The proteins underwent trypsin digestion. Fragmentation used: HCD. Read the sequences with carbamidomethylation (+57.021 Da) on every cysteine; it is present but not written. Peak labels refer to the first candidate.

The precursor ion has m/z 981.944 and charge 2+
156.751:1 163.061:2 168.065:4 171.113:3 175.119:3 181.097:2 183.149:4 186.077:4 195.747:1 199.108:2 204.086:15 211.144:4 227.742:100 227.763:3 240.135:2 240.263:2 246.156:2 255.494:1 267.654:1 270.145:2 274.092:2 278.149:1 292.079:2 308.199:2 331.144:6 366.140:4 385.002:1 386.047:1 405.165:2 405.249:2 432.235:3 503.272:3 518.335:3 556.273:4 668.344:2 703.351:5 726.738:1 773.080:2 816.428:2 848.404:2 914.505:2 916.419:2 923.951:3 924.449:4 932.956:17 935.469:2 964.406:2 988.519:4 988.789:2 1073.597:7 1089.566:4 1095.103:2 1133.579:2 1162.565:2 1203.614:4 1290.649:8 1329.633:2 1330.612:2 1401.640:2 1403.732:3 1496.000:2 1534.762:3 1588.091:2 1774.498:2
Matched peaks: b2+ (171.113) | y1+ (175.119) | y2+ (246.156) | b3+ (331.144) | y3+ (432.235) | y4+ (503.272) | y6+ (703.351) | y7+ (816.428) | y9+ (988.519) | y10+ (1089.566) | y11+ (1203.614)
Match: AVCM[Oxidation]LS[Phospho]NTTAIAEAWAR as its M+2 isotope
ID confidence: strong
Mods: oxidation on M4 and phosphorylation on S6 | Formula: C79H130N23O29PS2 | Share of listed intensity explained: 14% | Observed mass: 1961.873 Da (M+2 peak)